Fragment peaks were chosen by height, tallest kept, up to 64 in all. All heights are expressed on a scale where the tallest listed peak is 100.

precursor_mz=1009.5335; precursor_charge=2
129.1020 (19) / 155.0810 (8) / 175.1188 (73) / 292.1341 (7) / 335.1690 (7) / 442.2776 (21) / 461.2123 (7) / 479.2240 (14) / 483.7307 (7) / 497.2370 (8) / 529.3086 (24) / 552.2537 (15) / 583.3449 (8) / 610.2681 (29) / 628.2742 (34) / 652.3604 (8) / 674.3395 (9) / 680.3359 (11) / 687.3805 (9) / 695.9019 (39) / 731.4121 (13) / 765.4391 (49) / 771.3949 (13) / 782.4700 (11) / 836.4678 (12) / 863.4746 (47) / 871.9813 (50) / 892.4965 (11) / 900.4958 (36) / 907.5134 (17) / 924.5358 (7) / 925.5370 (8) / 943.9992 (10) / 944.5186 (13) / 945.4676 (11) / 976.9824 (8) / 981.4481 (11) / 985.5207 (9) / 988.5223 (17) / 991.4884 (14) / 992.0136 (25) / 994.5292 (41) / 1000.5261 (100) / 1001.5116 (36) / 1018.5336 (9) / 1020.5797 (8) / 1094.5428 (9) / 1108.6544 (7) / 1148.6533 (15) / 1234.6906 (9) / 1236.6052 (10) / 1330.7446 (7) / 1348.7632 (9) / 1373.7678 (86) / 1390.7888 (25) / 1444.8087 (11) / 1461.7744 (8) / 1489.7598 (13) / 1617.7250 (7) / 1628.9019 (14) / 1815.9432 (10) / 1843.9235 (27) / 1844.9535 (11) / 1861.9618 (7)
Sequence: MSGPPSAPQGALAAPRSPAVR - confident, 99%
Modified residues: none | Explained intensity: 69% | Bond coverage: 13 of 20 | Precursor neutral mass: 2017.052 Da | Order taken from the database: P4-S6, P8-Q9, P15-R16, P18-V20
Peak labels: parent-H2O^2+ 1000.5261; y14-NH3 1373.7678; y1 175.1188; y18^2+ 871.9813; y7-NH3 765.4391; y18-NH3^2+ 863.4746; y14^2+ 695.9019; y19^2+ 900.4958; b7 628.2742; b7-H2O 610.2681; b20 1843.9235; y14 1390.7888; y5 529.3086; y4 442.2776; y9-NH3 907.5134; y12-NH3 1148.6533; y17-NH3 1628.9019; b16 1489.7598; y15^2+ 731.4121; y8-NH3 836.4678; y7 782.4700; y15-NH3 1444.8087; b11 981.4481; a20 1815.9432; y20^2+ 943.9992; b14 1236.6052; y14-NH3^2+ 687.3805; b12 1094.5428; y12^2+ 583.3449; y10-NH3 1020.5797; y9 M+1 925.5370; internal GP 155.0810; y11 1108.6544; y9 924.5358

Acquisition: Experimental condition: run type: standard. Fragmentation by HCD. Sample: chemically synthesised peptides.